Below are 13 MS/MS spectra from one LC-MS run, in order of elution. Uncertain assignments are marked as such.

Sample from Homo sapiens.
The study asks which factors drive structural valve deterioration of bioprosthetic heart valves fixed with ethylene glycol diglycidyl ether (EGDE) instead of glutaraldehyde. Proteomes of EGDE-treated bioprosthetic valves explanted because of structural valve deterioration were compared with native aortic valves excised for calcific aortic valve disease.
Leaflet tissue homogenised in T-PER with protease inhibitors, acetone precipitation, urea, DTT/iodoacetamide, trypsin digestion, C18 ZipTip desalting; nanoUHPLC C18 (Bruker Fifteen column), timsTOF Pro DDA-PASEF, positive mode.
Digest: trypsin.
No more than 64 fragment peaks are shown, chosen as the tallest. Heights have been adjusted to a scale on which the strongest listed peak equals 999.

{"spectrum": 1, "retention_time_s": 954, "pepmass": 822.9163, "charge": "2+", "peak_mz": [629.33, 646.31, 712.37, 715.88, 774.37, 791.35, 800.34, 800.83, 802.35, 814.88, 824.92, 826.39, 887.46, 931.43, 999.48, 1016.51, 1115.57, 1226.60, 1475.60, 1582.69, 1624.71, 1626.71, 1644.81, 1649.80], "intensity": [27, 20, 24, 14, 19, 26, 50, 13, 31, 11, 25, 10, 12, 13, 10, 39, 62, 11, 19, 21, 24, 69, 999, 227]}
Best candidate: (cam)-TNEKVELQELNDR
Reliability: speculative, 25%
Could also be: TNEK(cam)VELQELNDR - speculative, 10%; TNE(cam)KVELQELNDR - speculative, 5%
Localization is not certain.
Observed mass: 1643.818 Da
Peak identities (first sequence): b5 629.33 | y5 646.31 | y6 774.37 | y7 887.46 | y8-NH3 999.48 | y8 1016.51 | y9 1115.57 | precursor 1644.81

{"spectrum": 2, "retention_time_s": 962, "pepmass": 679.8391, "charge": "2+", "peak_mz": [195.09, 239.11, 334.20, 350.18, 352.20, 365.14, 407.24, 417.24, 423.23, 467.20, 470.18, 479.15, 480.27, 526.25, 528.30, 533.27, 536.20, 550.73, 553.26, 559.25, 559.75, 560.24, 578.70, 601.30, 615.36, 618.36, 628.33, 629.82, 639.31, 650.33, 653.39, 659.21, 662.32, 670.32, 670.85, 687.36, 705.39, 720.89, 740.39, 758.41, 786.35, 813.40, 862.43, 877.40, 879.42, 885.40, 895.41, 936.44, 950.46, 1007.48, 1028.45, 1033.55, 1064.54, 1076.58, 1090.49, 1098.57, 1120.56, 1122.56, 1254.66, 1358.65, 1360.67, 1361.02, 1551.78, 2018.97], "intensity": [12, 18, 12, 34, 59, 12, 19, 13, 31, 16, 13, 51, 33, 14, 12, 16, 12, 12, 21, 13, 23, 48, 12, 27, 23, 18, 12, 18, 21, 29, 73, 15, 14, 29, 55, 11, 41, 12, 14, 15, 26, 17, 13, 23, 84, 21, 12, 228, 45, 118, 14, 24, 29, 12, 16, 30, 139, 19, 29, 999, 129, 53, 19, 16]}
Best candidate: THLAPYSD(cam)ELR
Reliability: speculative, 20%
Could also be: THLAPYSDE(cam)LR - speculative, 15%
Localization is not certain.
Observed mass: 1357.664 Da
Peak identities (first sequence): b2 239.11 | b3 352.20 | y3 417.24 | b4 423.23 | y7 936.44 | y8 1007.48 | y9 1120.56

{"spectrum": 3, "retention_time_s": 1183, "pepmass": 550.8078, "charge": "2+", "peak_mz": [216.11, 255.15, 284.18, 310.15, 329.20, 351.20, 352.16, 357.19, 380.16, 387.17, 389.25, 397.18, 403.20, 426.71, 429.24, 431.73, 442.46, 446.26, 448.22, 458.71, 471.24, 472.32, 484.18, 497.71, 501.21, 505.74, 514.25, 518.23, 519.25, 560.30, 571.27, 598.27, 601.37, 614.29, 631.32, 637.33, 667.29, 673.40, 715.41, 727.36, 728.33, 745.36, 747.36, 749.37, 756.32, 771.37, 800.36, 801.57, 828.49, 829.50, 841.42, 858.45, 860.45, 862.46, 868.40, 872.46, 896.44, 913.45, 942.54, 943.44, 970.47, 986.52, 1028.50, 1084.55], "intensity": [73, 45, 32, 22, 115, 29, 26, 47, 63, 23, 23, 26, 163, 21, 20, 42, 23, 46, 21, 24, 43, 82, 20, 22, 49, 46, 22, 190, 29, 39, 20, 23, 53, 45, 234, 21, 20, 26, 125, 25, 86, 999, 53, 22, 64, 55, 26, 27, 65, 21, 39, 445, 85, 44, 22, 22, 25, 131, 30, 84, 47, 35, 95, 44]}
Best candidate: GTNINEALLR
Reliability: good, 85%
Could also be: none in contention
Elemental formula: C46H81N15O16 | Observed mass: 1099.601 Da
Peak identities: y4 472.32 | y5 601.37 | y6 715.41 | y7 828.49 | y8 942.54

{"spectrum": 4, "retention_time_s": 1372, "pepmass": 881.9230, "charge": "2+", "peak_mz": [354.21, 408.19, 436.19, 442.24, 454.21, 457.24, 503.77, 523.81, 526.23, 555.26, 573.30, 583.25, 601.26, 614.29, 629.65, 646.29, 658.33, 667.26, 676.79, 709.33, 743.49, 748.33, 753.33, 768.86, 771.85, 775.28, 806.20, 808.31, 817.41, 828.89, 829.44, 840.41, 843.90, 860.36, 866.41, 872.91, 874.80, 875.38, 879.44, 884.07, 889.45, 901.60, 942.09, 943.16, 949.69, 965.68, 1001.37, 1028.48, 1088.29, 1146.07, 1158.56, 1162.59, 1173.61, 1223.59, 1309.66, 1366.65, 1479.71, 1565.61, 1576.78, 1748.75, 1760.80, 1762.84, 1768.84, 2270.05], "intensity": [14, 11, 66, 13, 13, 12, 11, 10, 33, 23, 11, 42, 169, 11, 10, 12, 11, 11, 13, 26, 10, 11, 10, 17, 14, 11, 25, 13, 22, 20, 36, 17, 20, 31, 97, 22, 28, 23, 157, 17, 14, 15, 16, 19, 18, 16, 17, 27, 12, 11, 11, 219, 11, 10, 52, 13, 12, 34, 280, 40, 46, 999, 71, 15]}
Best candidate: EGPP(ox)GFP(ox)GLP(ox)GPP(ox)GPP(ox)GR
Reliability: speculative, 30%
Could also be: none in contention
Observed mass: 1761.831 Da
Peak identities: b5-H2O 436.19 | y4 442.24 | b6-H2O 583.25 | b6 601.26 | b8-H2O 753.33 | y17^2 817.41 | b9-H2O 866.41 | precursor-H2O^2 872.91 | y9 879.44 | y12 1162.59 | y13 1309.66 | y16 1576.78

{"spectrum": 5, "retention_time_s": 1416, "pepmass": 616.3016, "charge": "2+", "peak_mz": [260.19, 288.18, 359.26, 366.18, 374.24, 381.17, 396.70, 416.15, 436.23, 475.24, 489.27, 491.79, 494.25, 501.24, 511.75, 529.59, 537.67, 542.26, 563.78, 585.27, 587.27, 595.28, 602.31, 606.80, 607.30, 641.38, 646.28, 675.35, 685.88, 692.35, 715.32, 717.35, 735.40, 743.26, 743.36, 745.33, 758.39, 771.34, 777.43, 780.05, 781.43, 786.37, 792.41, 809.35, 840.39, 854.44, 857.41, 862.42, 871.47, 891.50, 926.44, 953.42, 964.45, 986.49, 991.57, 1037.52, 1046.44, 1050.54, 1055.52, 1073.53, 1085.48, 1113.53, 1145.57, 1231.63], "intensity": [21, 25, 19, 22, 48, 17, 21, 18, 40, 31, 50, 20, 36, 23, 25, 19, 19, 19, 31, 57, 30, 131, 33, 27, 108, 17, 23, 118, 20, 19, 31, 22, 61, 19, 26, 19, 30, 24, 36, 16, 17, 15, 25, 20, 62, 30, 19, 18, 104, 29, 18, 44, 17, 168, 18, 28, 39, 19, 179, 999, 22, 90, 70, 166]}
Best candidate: SASDLT(-h2o)WDNLK
Reliability: good, 90%
Could also be: none in contention
Elemental formula: C54H82N14O19 | Observed mass: 1230.589 Da
Peak identities: y2 260.19 | y3 374.24 | WDN internal 416.15 | y7^2 436.23 | y4 489.27 | y10-H2O^2 563.78 | precursor-H2O^2 607.30 | y5 675.35 | y6 758.39 | y7-NH3 854.44 | y7 871.47 | y8 986.49 | y9-H2O 1055.52 | y9 1073.53 | b10 1085.48

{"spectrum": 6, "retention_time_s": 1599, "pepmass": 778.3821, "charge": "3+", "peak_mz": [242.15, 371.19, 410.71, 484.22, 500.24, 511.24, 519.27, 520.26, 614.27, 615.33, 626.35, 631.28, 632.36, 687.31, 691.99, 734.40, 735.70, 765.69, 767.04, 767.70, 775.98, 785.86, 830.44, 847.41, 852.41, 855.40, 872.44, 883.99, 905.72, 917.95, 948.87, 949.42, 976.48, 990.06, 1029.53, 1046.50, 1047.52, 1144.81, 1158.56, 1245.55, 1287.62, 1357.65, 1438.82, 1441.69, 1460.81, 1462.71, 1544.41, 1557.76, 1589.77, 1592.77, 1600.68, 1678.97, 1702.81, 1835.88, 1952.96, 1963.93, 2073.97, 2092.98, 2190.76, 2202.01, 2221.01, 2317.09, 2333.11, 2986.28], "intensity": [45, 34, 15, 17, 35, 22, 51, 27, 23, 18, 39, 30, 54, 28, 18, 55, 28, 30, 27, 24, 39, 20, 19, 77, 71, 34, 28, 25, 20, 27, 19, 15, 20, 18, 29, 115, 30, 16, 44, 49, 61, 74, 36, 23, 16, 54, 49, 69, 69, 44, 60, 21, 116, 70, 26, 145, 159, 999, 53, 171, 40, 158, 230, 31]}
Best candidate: LQEEMLQREEAENTLQS(-h2o)FR
Reliability: fair, 80%
Could also be: none in contention
Observed mass: 2332.124 Da
Peak identities: b2 242.15 | b3 371.19 | b4 500.24 | y4 519.27 | y5-NH3 615.33 | b5 631.28 | y5 632.36 | b7-NH3 855.40 | y8 976.48 | y9-H2O 1029.53 | y17^2 1046.50 | y9 1047.52 | y10-H2O 1158.56 | y11-H2O 1287.62 | b11 1357.65 | y13 1589.77 | y17-H2O 2073.97 | y18-H2O 2202.01 | precursor 2333.11

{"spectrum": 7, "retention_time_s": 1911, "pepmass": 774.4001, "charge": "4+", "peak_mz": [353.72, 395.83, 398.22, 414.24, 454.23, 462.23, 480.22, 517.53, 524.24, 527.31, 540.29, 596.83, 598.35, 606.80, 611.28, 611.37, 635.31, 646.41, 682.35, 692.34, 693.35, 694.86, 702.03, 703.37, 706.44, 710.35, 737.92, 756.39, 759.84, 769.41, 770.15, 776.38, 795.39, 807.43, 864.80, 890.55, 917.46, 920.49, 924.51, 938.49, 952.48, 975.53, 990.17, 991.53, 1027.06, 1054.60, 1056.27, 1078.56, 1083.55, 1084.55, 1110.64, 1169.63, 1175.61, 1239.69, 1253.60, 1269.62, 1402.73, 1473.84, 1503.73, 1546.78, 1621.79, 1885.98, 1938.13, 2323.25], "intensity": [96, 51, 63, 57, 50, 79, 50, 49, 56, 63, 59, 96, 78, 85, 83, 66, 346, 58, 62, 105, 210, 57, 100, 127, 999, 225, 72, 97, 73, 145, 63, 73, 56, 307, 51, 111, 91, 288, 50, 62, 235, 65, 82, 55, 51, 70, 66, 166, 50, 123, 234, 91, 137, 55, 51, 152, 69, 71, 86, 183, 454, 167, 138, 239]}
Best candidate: TGIVMDSGDGVTHIVPIYEGYALPHAILR
Reliability: good, 90%
Could also be: none in contention
Elemental formula: C140H220N36O41S | Observed mass: 3093.571 Da
Peak identities: y6^2 353.72 | y9^2 527.31 | b14^2 692.34 | y12-NH3^2 693.35 | y6 706.44 | precursor-NH3^4 770.15 | y8 890.55 | y10 1110.64 | y11 1239.69 | y12 1402.73

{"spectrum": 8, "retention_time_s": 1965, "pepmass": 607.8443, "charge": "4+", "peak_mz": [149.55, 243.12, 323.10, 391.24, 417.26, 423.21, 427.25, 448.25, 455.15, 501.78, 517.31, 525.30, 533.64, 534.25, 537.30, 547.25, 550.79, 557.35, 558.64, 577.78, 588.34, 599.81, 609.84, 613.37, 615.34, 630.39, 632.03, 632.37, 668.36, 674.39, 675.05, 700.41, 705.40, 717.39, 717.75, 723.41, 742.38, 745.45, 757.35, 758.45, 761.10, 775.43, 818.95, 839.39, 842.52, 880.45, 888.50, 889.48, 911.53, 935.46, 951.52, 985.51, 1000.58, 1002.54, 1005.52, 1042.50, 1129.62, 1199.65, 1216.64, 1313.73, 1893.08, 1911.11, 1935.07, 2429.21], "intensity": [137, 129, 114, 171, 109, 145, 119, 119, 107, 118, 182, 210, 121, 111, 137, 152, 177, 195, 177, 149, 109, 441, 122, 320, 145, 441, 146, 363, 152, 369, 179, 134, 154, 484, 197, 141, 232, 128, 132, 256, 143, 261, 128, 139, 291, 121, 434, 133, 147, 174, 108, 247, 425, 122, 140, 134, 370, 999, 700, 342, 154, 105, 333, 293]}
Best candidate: FLEQQNKILLAELEQLKGQGK isolated at M+1
Reliability: tentative, 45%
Could also be: FLEQQN(deam)KILLAELEQLKGQGK - speculative, 25%; FLEQQ(deam)NKILLAELEQLKGQGK - speculative, 5%; FLEQ(deam)QNKILLAELEQLKGQGK - speculative, 5%
Observed mass: 2427.348 Da (M+1 peak)
Peak identities (first sequence): y5 517.31 | y6-NH3 613.37 | y6 630.39 | b12-H2O^2 705.40 | y7 758.45 | b20^3 761.10 | y9 1000.58 | y10 1129.62 | y12 1313.73 | b16-H2O 1893.08

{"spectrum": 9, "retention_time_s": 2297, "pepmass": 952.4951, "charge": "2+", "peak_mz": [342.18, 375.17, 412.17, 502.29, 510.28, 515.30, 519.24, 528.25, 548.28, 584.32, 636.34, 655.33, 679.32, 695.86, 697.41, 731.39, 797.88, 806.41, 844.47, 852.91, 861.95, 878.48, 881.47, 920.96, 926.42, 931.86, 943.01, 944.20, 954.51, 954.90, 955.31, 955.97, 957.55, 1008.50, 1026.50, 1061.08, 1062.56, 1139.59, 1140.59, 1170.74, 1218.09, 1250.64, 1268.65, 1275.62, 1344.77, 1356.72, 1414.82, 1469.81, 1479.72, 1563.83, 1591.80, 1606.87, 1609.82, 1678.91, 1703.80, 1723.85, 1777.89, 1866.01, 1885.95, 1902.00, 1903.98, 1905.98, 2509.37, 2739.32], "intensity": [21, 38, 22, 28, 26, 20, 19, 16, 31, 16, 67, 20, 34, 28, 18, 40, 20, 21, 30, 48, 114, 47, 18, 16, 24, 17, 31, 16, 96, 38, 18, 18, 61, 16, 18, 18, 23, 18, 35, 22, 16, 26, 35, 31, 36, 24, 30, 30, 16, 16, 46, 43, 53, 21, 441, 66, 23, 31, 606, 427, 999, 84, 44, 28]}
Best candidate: EPAHLMSLFGGKPMIIY
Reliability: good, 90%
Could also be: none in contention
Elemental formula: C89H138N20O22S2 | Observed mass: 1902.976 Da
Peak identities: b5 548.28 | y5 636.34 | b6 679.32 | b16^2 861.95 | y8 878.48 | b9-H2O 1008.50 | b9 1026.50 | b12-H2O 1250.64 | b12 1268.65 | y12 1356.72 | y13 1469.81 | b14-NH3 1479.72 | b15-H2O 1591.80 | y14 1606.87 | b15 1609.82 | precursor 1903.98

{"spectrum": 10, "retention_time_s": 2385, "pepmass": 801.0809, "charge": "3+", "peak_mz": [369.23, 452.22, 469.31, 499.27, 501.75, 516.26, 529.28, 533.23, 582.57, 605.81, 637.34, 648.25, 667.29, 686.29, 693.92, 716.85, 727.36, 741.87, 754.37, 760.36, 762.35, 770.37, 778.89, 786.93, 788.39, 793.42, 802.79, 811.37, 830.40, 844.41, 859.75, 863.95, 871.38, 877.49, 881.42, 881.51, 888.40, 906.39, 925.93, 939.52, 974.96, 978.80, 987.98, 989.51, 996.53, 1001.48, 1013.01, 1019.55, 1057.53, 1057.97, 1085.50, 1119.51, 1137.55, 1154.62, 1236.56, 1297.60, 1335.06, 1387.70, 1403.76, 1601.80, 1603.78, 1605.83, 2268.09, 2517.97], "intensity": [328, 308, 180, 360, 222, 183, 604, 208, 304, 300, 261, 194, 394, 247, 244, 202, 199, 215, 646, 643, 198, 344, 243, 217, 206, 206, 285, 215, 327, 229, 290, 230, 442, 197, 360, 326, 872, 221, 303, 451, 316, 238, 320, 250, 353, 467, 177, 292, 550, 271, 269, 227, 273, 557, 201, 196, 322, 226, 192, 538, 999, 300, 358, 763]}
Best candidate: AIIAWMEKNPFVLGANLN(deam)GGER
Reliability: tentative, 45%
Could also be: none in contention
Observed mass: 2400.221 Da
Peak identities: b9^2 529.28 | y5 533.23 | y7 760.36 | y9-NH3 871.38 | y9 888.40 | b9 1057.53 | b10-NH3 1137.55 | b10 1154.62

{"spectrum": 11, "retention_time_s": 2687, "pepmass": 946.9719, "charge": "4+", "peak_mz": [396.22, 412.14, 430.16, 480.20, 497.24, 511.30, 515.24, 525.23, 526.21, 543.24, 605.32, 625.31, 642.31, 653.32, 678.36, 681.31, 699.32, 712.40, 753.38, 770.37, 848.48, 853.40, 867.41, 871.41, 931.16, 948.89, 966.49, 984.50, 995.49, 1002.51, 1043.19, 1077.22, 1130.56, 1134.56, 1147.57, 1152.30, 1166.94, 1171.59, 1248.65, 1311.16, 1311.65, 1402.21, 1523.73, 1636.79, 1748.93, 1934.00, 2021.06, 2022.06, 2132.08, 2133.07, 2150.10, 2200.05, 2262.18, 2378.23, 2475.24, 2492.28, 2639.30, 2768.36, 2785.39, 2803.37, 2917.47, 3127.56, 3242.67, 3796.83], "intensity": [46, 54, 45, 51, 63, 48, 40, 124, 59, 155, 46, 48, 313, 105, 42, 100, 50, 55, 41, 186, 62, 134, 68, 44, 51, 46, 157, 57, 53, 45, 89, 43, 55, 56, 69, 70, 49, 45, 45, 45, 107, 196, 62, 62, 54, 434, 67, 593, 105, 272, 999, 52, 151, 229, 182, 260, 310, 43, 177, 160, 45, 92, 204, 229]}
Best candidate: no reliable match
Observed mass: 3783.858 Da

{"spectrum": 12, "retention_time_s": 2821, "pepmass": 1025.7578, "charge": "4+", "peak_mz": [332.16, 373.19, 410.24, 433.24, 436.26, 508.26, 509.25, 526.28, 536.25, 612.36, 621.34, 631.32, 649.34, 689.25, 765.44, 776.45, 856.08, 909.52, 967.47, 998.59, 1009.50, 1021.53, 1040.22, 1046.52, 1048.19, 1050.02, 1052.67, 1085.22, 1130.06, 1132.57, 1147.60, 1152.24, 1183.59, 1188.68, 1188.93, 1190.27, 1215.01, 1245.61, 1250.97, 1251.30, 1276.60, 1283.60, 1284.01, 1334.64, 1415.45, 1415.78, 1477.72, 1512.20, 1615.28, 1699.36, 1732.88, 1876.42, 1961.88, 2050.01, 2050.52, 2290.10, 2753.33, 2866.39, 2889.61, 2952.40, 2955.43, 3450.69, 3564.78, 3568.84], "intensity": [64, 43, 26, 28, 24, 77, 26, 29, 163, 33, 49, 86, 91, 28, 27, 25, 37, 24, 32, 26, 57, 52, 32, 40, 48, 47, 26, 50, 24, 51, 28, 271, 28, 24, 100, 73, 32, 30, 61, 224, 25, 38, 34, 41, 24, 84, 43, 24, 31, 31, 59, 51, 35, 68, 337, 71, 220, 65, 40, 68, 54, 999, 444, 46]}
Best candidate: YSVWIGGSILASLSTFQQMWISKQEYDESGPSIVHR
Reliability: fair, 80%
Could also be: none in contention
Observed mass: 4099.002 Da
Peak identities: b3-H2O 332.16 | SVW internal 373.19 | a4 508.26 | b4 536.25 | a5 621.34 | b5-H2O 631.32 | b5 649.34 | y7 765.44 | y27^3 1046.52 | b11 1147.60 | y32^3 1188.93 | y33^3 1250.97 | y33^3 iso1 1251.30 | y34^3 1284.01 | precursor^2 2050.52 | y19 2290.10 | y23 2753.33 | y24 2866.39 | y32 3564.78

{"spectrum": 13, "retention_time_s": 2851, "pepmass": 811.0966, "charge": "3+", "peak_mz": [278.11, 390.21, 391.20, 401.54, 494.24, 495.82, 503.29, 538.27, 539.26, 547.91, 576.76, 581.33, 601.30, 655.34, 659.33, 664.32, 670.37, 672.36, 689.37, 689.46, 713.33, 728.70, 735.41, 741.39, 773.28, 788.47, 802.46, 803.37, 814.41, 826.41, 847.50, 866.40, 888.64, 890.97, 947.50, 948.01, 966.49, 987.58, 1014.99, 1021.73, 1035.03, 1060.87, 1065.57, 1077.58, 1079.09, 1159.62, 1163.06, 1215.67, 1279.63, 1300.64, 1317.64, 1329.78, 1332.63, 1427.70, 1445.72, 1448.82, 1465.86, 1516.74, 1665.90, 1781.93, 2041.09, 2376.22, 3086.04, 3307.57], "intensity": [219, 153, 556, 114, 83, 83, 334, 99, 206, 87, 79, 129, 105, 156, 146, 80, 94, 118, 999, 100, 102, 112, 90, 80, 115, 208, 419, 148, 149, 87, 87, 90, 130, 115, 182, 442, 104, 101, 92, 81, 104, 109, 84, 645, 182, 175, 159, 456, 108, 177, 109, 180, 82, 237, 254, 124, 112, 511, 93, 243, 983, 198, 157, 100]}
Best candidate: (carb)-AYIFIDEAHITQALIWLSQR
Reliability: good, 85%
Could also be: none in contention
Elemental formula: C113H171N29O31 | Observed mass: 2430.268 Da
Peak identities: b2 278.11 | y3 390.21 | b3 391.20 | y4 503.29 | b4 538.27 | b11^2 659.33 | y5 689.37 | y6 802.46 | y15^2 890.97 | y16^2 947.50 | y18^2 1077.58 | y10 1215.67 | b11 1317.64 | b12-H2O 1427.70 | b12 1445.72 | y12-NH3 1448.82 | b13 1516.74 | y14 1665.90 | y17 2041.09